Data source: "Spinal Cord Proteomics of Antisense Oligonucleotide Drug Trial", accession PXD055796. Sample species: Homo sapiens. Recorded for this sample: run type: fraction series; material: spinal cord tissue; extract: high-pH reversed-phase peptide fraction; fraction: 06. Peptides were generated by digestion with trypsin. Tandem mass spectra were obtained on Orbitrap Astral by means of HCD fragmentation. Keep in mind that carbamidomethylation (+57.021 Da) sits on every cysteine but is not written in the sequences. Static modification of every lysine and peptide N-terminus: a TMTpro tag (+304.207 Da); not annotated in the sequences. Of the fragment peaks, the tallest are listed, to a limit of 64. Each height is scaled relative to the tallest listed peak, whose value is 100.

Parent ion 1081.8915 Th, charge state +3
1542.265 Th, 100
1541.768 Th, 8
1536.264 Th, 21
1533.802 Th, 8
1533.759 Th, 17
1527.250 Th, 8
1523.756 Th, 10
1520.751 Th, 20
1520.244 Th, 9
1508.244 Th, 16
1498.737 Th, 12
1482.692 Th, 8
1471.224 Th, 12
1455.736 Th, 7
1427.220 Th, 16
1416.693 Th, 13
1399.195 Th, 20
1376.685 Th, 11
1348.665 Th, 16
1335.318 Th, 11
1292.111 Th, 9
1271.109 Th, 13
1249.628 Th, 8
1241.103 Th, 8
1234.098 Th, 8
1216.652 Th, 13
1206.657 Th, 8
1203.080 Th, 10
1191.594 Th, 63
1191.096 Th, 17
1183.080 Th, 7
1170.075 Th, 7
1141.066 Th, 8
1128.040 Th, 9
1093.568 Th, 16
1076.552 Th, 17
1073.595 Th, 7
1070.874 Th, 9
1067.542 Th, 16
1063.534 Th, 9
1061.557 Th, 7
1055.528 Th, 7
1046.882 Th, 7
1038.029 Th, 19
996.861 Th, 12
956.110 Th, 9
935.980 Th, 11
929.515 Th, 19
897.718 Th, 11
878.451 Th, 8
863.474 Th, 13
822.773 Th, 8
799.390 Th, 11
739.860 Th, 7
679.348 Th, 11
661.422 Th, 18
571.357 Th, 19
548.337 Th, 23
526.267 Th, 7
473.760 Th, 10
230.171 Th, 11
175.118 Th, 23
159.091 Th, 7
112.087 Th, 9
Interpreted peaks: no ion series assigned
First choice: none found